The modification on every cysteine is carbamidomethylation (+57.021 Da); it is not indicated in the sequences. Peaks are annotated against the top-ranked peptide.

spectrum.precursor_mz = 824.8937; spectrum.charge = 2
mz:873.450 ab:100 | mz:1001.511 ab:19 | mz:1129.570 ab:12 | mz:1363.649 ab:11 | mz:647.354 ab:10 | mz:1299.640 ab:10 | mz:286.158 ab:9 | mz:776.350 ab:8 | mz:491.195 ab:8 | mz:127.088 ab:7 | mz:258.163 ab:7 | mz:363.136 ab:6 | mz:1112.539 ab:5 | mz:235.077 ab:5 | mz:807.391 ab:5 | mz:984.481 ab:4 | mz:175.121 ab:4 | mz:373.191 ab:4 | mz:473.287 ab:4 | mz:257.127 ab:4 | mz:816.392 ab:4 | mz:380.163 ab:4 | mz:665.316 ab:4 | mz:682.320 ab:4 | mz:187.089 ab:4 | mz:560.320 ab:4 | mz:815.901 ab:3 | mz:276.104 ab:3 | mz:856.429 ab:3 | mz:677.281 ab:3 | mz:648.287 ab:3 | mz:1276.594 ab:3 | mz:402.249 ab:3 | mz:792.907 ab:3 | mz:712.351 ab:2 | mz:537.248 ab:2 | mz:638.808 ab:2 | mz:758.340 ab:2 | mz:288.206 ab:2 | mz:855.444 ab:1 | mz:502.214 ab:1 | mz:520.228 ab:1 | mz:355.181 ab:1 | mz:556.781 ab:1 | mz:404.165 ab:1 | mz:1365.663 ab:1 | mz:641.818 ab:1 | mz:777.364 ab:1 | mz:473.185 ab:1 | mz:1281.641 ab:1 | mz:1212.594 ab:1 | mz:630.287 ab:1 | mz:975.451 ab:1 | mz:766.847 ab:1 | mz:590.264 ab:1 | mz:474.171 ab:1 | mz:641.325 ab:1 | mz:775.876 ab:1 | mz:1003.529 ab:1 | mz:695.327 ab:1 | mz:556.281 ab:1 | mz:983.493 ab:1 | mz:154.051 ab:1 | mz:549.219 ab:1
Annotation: 175.121 = y1 +R; 288.206 = y2 +I; 402.249 = y3 +N; 473.287 = y4 +A; 560.320 = y5 +S; 647.354 = y6 +S; 873.450 = y8 +PE; 1001.511 = y9 +Q; 1129.570 = y10 +Q; 638.808 = y11^2 +M[Oxidation]; 1363.649 = y12 +S; 682.320 = y12^2; 286.158 = b2 +VW; 373.191 = b3 +S; 520.228 = b4 +M[Oxidation]; 648.287 = b5 +Q; 776.350 = b6 +Q; 855.444 = y8-18; 856.429 = y8-17; 983.493 = y9-18; 984.481 = y9-17; 1112.539 = y10-17; 556.281 = y10-18^2; 556.781 = y10-17^2; 1299.640 = y12-64; 766.847 = y13-17^2; 355.181 = b3-18; 502.214 = b4-18; 712.351 = b6-64; 758.340 = b6-18; 258.163 = a2; 815.901 = p-18^2; 816.392 = p-17^2; 235.077 = int(SM[Oxidation]); 257.127 = int(QQ); 276.104 = int(M[Oxidation]Q); 363.136 = int(SM[Oxidation]Q); 404.165 = int(M[Oxidation]QQ); 491.195 = int(SM[Oxidation]QQ); 549.219 = int(WSM[Oxidation]Q)
Top hit: VWSM[Oxidation]QQPESSANIR (confidence 99%)
Chemical formula: C69H109N21O24S
Monoisotopic mass: 1647.7675 Da
Error: +3.2 ppm
Bond coverage: 11 of 13
Protein match: Fc receptor-like protein 2 (FCRL2, Q96LA5)
Observed mass: 1647.773 Da
Residues whose order the peaks leave open: V1-W2, P7-E8

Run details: Organism of origin: Homo sapiens. Fragmentation: HCD.